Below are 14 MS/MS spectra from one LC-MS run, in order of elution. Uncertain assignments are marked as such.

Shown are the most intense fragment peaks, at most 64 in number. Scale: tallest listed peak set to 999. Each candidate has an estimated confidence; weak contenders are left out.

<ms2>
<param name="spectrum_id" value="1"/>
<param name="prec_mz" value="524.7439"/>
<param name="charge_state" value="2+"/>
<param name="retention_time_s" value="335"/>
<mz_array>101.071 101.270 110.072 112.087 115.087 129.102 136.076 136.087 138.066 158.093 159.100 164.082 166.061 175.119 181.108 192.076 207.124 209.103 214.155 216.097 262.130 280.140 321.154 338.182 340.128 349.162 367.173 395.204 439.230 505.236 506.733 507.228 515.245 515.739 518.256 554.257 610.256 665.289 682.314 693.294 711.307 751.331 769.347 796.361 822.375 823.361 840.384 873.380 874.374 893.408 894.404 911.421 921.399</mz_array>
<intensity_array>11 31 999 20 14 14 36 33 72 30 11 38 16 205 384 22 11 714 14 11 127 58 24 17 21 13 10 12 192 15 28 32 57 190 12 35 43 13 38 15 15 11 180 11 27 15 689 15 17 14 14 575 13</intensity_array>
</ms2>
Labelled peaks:
ion	m/z
y1 +R	175.12
y2 +Y	338.18
y3 +T	439.23
y4 +D	554.26
y5 +Q	682.31
y6 +S	769.35
y7 +A	840.38
y8 +A	911.42
b2 +HA	209.10
b3 +A	280.14
b4 +S	367.17
b6 +QD	610.26
b7 +T	711.31
b8 +Y	874.37
y1-NH3	158.09
y2-NH3	321.15
y5-NH3	665.29
y6-H2O	751.33
y7-H2O	822.38
y7-NH3	823.36
y8-H2O	893.41
b3-H2O	262.13
b4-H2O	349.16
b7-H2O	693.29
a2	181.11
p-H2O 2+	515.74
int(SQ)	216.10
imm Q	101.07
imm H	110.07
imm R-NH3	112.09
imm Y	136.08
y8-H2O 13C	894.40
Sequence: HAASQDTYR - 99%
Share of listed intensity explained: 91%

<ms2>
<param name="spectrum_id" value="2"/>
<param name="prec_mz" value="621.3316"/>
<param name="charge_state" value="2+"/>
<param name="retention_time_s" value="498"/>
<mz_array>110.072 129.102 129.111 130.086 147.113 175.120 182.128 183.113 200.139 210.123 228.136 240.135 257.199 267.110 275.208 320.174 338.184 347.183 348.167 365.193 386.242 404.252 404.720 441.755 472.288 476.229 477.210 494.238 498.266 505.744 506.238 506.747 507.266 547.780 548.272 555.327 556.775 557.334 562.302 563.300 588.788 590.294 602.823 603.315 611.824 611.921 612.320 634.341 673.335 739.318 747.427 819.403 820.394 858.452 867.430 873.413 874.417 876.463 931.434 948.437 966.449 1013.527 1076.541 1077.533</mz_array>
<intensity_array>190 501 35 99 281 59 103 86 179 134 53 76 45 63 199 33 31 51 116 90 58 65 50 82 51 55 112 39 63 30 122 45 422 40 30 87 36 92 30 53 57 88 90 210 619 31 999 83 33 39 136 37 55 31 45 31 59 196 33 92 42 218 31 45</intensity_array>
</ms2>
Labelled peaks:
ion	m/z
y1 +K	147.11
y2 +K	275.21
y3 +E	404.25
y5 +TE	634.34
y6 +L	747.43
y7 +E	876.46
y8 +H	1013.53
y8 2+	507.27
b2 +QV	228.14
b3 +H	365.19
b4 +E	494.24
b8	966.45
b9 2+ +K	547.78
y1-H2O	129.10
y1-NH3	130.09
y2-H2O	257.20
y3-H2O	386.24
y7-H2O	858.45
y8-H2O 2+	498.27
b2-H2O	210.12
b3-H2O	347.18
b3-NH3	348.17
b4-H2O	476.23
b4-NH3	477.21
b5-NH3	590.29
b7-H2O	819.40
b7-NH3	820.39
b8-H2O	948.44
b9-H2O	1076.54
b9-NH3	1077.53
a2	200.14
p-H2O 2+	611.82
p-NH3 2+	612.32
int(HE)	267.11
imm H	110.07
Sequence: QVHELTEEKK as its M+1 isotope - 99%
Share of listed intensity explained: 76%

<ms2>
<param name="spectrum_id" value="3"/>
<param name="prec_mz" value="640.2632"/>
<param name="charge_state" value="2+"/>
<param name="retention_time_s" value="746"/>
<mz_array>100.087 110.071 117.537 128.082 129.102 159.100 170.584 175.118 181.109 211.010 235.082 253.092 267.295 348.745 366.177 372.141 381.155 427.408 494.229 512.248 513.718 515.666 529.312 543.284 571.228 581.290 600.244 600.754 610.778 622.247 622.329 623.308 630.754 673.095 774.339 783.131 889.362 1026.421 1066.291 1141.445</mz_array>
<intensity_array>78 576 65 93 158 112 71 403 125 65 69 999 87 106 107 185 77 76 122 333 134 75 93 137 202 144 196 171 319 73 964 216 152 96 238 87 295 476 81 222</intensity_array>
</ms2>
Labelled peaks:
ion	m/z
y1 +R	175.12
y6	774.34
y7 +D	889.36
y8 +H	1026.42
y8 2+	513.72
y9 +D	1141.45
y9 2+	571.23
b2 +HD	253.09
b2-H2O	235.08
b3-H2O	372.14
p-H2O 2+	630.75
imm H	110.07
Sequence: HDHDSYYGER as its M+1 isotope - 99%
Share of listed intensity explained: 48%

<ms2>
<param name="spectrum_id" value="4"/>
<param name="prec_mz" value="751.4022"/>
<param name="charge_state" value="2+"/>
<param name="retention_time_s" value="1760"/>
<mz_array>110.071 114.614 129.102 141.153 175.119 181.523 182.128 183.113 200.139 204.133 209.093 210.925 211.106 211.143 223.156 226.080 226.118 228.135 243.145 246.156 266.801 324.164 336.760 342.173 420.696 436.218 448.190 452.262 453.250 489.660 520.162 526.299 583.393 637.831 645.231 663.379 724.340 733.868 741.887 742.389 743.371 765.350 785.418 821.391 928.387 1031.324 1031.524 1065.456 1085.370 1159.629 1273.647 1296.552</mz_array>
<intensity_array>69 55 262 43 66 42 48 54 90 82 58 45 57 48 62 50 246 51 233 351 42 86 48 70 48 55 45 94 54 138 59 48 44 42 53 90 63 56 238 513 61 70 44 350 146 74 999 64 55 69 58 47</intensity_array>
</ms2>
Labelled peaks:
ion	m/z
y1 +R	175.12
y6	724.34
y7 +P	821.39
y9 +PL	1031.52
y10 +K	1159.63
y11 +N	1273.65
b2 +QV	228.14
b3 +N	342.17
b2-NH3	211.11
b3-H2O	324.16
b4-H2O	452.26
b4-NH3	453.25
b6-NH3	663.38
a2	200.14
p-H2O 2+	741.89
p-NH3 2+	742.39
int(PL)	211.14
int(NK)	243.15
Sequence: QVNKPLPGSNYQR as its M+1 isotope - 99%
Share of listed intensity explained: 54%

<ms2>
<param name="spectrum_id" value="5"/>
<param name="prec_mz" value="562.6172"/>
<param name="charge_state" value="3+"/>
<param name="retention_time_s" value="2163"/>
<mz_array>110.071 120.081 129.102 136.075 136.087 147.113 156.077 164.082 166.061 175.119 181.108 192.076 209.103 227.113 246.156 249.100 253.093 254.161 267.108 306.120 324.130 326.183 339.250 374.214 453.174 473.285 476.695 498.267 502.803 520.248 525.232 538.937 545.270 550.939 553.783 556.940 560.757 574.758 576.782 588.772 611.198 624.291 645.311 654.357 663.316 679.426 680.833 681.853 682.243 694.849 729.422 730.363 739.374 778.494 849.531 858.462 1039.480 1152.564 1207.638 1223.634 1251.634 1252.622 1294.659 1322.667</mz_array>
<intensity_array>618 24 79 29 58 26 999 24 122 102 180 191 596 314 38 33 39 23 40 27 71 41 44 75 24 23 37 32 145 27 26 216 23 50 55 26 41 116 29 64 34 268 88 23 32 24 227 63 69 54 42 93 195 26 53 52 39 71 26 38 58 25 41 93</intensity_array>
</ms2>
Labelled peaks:
ion	m/z
y1 +H	156.08
y2 +A	227.11
y3 +V	326.18
y9 2+	502.80
y12 2+ +END	681.85
y13 2+ +D	739.37
y14 3+ +H	538.94
b2 +AH	209.10
b3 +D	324.13
b4 +E	453.17
b6 +ND	682.24
b8 2+ +NR	476.70
b10 2+ +PV	574.76
b11 2+ +V	624.29
b12 2+ +L	680.83
b13 2+ +V	730.36
b3-H2O	306.12
a2	181.11
p-NH3 3+	556.94
int(HD)	253.09
int(RP)	254.16
imm H	110.07
Sequence: AHDENDNRPVVLVAH - 99%
Share of listed intensity explained: 68%

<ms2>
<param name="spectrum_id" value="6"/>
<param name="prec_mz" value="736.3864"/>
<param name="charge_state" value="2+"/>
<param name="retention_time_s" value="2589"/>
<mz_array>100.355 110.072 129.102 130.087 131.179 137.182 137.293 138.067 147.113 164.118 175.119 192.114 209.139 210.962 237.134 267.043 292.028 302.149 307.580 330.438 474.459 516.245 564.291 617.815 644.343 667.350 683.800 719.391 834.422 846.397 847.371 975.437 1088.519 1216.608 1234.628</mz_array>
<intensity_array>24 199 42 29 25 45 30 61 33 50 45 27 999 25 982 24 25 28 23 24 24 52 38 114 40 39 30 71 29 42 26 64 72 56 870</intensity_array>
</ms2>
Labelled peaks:
ion	m/z
y1 +K	147.11
y6	719.39
y7 +D	834.42
y11	1234.63
y11 2+	617.82
y12 2+ +V	667.35
b2 +HV	237.13
y1-H2O	129.10
y1-NH3	130.09
y11-H2O	1216.61
a2	209.14
int(PGF)	302.15
int(PGFVD)	516.25
int(PGFVDK)	644.34
imm H	110.07
Sequence: HVPGFVDKSDELK as its M+1 isotope - 75%

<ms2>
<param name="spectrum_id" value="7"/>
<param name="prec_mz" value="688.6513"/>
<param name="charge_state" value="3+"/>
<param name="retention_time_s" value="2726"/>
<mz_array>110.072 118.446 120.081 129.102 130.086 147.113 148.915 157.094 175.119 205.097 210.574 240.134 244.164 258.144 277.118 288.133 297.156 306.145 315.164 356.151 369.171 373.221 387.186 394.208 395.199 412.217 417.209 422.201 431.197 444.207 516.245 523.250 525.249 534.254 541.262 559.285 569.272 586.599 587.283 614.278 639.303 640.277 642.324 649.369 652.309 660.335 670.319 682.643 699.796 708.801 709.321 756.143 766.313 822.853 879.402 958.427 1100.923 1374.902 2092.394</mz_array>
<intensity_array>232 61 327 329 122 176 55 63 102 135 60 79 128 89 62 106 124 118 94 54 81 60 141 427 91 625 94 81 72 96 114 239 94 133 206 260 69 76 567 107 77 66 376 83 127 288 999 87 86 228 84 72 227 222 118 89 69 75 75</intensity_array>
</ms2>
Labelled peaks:
ion	m/z
y1 +K	147.11
y8 2+	417.21
y10 2+ +TD	525.25
y12 2+ +DD	640.28
y13 2+ +H	708.80
y14 2+ +D	766.31
y15 2+ +L	822.85
y16 2+ +I	879.40
y16 3+	586.60
y18 2+ +GT	958.43
b2 +FG	205.10
b3 +T	306.15
y1-H2O	129.10
y1-NH3	130.09
y3-NH3	258.14
y4-NH3	387.19
y5-NH3	444.21
y10-H2O 2+	516.25
y13-H2O 2+	699.80
b3-H2O	288.13
p-NH3 3+	682.64
imm H	110.07
imm F	120.08
Sequence: FGTILDHDDTDTDRGEGAK as its M+1 isotope - 99%
Share of listed intensity explained: 35%

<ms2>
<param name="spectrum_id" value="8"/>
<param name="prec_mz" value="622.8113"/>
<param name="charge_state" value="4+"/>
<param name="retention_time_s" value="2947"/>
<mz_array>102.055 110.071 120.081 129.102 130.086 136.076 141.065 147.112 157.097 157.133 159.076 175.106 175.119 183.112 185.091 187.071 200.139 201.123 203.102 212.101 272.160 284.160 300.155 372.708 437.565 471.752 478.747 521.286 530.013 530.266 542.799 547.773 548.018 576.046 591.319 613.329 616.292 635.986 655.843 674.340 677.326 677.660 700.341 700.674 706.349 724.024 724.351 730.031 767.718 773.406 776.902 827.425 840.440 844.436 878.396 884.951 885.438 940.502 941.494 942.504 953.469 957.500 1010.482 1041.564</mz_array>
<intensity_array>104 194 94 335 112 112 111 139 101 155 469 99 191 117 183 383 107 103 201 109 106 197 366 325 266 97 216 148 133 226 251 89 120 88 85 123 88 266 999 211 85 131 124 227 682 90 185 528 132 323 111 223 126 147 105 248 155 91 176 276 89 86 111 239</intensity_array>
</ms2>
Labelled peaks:
ion	m/z
y1 +R	175.12
y3 3+ +GR	130.09
y6 2+ +LEN	372.71
y8 2+ +PD	478.75
y9 2+ +K	542.80
y11 2+ +PE	655.84
y11 3+	437.57
y13 2+ +LE	776.90
y14 2+ +T	827.43
y15 2+ +D	884.95
y16 2+ +H	953.47
y16 3+	635.99
y17 2+ +N	1010.48
y18 3+ +P	706.35
y19 3+ +A	730.03
y19 4+	547.77
y20 3+ +I	767.72
y20 4+	576.05
b2 +DA	187.07
b3 +I	300.16
b19 3+	700.67
a2	159.08
a3	272.16
int(PN)	212.10
imm E	102.06
imm H	110.07
y19 4+ 13C	548.02
Sequence: DAIAPNHDTLEPEKPDLENGRR as its M+1 isotope - 98%
Share of listed intensity explained: 56%

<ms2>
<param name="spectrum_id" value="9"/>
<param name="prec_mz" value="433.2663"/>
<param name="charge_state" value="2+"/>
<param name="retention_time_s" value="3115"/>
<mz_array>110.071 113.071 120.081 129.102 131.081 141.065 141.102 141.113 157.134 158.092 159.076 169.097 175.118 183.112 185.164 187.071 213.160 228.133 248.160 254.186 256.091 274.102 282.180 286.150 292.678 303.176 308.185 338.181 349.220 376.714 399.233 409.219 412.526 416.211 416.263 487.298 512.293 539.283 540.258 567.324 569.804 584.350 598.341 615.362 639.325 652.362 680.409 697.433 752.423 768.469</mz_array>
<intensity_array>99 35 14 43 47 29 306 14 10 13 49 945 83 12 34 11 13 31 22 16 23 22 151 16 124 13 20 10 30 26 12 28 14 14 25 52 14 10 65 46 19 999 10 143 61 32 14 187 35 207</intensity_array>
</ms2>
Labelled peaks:
ion	m/z
y1 +R	175.12
y2 +Q	303.18
y3 +L	416.26
y4 +A	487.30
y5 +P	584.35
y5 2+	292.68
y6 +L	697.43
y6 2+	349.22
y7 +A	768.47
b2 +PA	169.10
b3 +L	282.18
y1-NH3	158.09
y2-NH3	286.15
y3-NH3	399.23
y5-NH3	567.32
y6-NH3	680.41
a2	141.10
a3	254.19
Sequence: PALPALQR - 99%
Share of listed intensity explained: 76%

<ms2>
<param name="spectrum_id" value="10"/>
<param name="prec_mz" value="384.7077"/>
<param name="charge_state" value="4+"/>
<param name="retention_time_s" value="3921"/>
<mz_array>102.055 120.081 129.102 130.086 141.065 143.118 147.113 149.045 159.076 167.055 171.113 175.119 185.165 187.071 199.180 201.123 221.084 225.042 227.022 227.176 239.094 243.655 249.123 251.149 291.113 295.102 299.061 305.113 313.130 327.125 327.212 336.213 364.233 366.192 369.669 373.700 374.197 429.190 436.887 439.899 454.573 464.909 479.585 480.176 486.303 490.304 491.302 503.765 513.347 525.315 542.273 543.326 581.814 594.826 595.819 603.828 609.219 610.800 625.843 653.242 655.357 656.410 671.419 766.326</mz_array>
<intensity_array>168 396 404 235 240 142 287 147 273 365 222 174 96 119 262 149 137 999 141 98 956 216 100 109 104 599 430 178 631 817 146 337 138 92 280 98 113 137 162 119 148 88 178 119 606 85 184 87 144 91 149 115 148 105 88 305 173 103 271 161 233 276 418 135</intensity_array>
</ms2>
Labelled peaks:
ion	m/z
y1 +K	147.11
y6	671.42
y6 2+	336.21
y11 2+	625.84
y13 3+ +GE	479.59
b6	653.24
b7 +L	766.33
y1-NH3	130.09
a2	129.10
imm E	102.06
Sequence: VGETVELVGLRPTK + a calcium ion in place of two protons (+37.947 Da) (site open) - 40%

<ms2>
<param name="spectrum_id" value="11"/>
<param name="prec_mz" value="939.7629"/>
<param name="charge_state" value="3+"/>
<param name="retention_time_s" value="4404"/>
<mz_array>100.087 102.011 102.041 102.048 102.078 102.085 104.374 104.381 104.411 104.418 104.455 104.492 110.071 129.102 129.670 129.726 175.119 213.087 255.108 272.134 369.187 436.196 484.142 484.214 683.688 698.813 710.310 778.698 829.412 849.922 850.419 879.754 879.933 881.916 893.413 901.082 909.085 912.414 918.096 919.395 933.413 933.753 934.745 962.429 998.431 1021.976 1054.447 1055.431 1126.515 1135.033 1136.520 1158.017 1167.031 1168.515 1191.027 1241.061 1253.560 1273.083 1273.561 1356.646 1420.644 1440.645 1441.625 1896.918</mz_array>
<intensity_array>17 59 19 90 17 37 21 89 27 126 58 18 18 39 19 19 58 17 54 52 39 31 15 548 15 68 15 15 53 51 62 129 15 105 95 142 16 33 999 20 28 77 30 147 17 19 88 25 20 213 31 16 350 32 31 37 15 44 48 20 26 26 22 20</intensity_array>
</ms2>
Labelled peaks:
ion	m/z
y1 +R	175.12
y3 +NM[Oxidation]	436.20
y8	893.41
y13	1420.64
y15 2+ +WR	881.92
y20 2+	1167.03
y22 2+ +PD	1273.08
y23 3+ +R	901.08
b2 +DR	272.13
b3 +P	369.19
b4 +D	484.21
b6 +PE	710.31
b9 +TNE	1054.45
b11 2+ +WR	698.81
b16 2+	962.43
b20 2+	1126.52
b21 2+ +E	1191.03
y8-CH4SO	829.41
y13-CH4SO	1356.65
y15-CH4SO 2+	849.92
y20-CH4SO 2+	1135.03
y20-H2O 2+	1158.02
b2-NH3	255.11
p-CH4SO 3+	918.10
p-H2O 3+	933.41
p-NH3 3+	933.75
int(PD)	213.09
y15-CH4SO 2+ 13C	850.42
Sequence: DRPDPETNEWRPAPFDASAVENM[Oxidation]R as its M+1 isotope - 90%
Share of listed intensity explained: 73%

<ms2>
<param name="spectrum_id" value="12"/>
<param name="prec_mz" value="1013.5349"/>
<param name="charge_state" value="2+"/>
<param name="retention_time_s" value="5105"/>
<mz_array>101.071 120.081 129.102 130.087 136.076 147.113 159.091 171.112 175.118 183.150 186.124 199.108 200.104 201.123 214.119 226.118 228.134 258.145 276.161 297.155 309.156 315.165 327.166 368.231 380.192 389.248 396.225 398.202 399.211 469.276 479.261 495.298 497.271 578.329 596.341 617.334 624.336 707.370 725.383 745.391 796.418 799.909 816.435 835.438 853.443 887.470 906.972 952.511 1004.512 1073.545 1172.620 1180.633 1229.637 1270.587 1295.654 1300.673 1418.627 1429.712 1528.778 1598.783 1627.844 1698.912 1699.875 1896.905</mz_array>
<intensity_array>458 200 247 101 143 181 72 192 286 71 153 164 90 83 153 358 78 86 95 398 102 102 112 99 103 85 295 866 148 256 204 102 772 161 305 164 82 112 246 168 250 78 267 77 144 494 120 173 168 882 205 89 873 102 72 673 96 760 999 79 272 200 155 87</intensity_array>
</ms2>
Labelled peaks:
ion	m/z
y1 +R	175.12
y2 +T	276.16
y3 +L	389.25
y5 +NN	617.33
y6 +Q	745.39
y7 +A	816.44
y8 +A	887.47
y9 +W	1073.55
y10 +V	1172.62
y11 +G	1229.64
y12 +A	1300.67
y13 +E	1429.71
y14 +V	1528.78
y15 +V	1627.84
y16 +A	1698.91
b2 +TP	199.11
b3 +Q	327.17
b4 +A	398.20
b5 +V	497.27
b6 +V	596.34
b7 +E	725.38
b8 +A	796.42
b9 +G	853.44
b10 +V	952.51
b3-H2O	309.16
b4-H2O	380.19
b5-H2O	479.26
b6-H2O	578.33
b7-H2O	707.37
b9-H2O	835.44
a2	171.11
a5	469.28
p-NH3 2+	1004.51
int(QA)	200.10
int(PQ)	226.12
int(NL)	228.13
int(PQA)	297.16
int(PQAV)	396.23
int(PQAVVE)	624.34
imm Q	101.07
imm W	159.09
Sequence: TPQAVVEAGVWAAQNNLTR as its M+1 isotope - 99%
Share of listed intensity explained: 82%

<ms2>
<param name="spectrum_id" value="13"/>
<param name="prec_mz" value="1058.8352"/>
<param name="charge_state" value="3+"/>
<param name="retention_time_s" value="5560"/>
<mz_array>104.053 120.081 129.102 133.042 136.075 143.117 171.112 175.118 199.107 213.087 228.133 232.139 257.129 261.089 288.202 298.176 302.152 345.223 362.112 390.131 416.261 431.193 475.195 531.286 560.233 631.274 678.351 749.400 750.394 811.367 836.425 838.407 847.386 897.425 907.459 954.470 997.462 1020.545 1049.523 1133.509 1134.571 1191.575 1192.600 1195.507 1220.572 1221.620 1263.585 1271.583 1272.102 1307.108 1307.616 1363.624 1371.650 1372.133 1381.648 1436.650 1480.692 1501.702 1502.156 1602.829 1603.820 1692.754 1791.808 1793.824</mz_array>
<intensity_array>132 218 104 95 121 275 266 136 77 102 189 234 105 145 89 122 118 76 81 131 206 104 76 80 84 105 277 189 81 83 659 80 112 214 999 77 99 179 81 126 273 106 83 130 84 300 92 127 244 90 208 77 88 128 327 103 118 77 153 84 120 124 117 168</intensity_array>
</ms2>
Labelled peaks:
ion	m/z
y1 +R	175.12
y2 +G	232.14
y3 +L	345.22
y4 +A	416.26
y5 +D	531.29
y6 +F	678.35
y7 +A	749.40
y8 +S	836.43
y9 +A	907.46
y10 +L	1020.55
y11 +N	1134.57
y12 +S	1221.62
y13 +C[Carbamidomethyl]	1381.65
y14 +V	1480.69
y23 2+	1191.58
y25 2+ +AC[Carbamidomethyl]	1307.11
y26 2+ +E	1371.65
y28 2+ +ME	1501.70
b2 +AV	171.11
b3 +M	302.15
b4 +E	431.19
b5 +E	560.23
b6 +A	631.27
b11	1195.51
b15 2+	811.37
b16 +A	1692.75
b17 +V	1791.81
b21 2+	1133.51
y13-H2O	1363.62
a2	143.12
int(PD)	213.09
int(NL)	228.13
int(ME)	261.09
int(C[Carbamidomethyl]SN)	362.11
int(MEE)	390.13
int(C[Carbamidomethyl]SNL)	475.20
imm M	104.05
imm F	120.08
imm C(cam)	133.04
y25 2+ 13C	1307.62
Sequence: AVMEEAC[Carbamidomethyl]GPLHPDTLAVC[Carbamidomethyl]SNLASAFDALGR as its M+2 isotope - 99%
Share of listed intensity explained: 73%

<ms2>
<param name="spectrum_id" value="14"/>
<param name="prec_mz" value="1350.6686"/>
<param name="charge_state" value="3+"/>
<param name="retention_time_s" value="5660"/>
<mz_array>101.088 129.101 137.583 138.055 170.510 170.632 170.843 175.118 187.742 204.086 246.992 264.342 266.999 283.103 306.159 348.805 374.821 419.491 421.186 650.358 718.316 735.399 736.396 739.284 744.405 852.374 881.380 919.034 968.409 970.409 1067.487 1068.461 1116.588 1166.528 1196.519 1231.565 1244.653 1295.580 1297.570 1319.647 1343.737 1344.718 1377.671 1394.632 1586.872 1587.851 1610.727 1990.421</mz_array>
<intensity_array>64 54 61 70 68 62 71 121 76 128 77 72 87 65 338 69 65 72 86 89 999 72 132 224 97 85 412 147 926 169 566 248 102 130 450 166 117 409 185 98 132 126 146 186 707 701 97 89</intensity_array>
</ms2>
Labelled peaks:
ion	m/z
y1 +R	175.12
y2 +M	306.16
y3 +D	421.19
y6 +PAE	718.32
y7 +Y	881.38
y8 +S	968.41
y9 +V	1067.49
y10 +E	1196.52
y11 +V	1295.58
b6	650.36
b12	1343.74
b14 2+ +SG	744.41
b15 +V	1586.87
b14-H2O 2+	735.40
Sequence: ALTQVHPQLQQVSGVPYSFEDLSQVVEVSYPAEDMR as its M+3 isotope - 65%; or ALTQVHPQLQQVSGVPYSFEDLSQ[Deamidated]VVEVSYPAEDMR as its M+2 isotope - 25%
The 1 Da shift has two readings: isotope or deamidation.

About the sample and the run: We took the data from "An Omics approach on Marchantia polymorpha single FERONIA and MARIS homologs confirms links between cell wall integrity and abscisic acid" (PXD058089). This sample is of Marchantia polymorpha origin. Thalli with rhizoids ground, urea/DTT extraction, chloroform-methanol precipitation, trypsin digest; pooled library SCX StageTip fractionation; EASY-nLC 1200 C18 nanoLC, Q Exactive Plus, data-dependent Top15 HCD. Experimental condition: run type: fraction series; material: thallus with rhizoids; pooled conditions: Tak-1, Tak-2, Mpfer-1, Mpmri-1; extract: strong cation exchange fractionation; fraction: SCX fraction 8. Proteins were digested with trypsin. The instrument was Q Exactive Plus, and the fragmentation method was HCD.